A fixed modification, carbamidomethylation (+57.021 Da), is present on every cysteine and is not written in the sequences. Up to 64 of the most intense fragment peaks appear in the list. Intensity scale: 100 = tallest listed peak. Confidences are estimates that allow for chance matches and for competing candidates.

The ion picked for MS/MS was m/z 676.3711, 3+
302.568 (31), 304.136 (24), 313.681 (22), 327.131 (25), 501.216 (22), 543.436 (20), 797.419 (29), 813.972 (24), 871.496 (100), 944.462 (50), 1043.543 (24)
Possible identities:
#1 GFHVSLVGM[Oxidation]VLPNDVISVK (60%)
Neutral mass: 2026.091 Da
Marked peaks: 327.131 -> internal PND, 797.419 -> b8, 871.496 -> y8, 944.462 -> b9, 1043.543 -> b10

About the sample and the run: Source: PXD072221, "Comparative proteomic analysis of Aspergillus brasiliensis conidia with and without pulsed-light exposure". The sample comes from Aspergillus brasiliensis CBS 101740. The sample was digested using trypsin. The spectra were recorded on Q Exactive HF.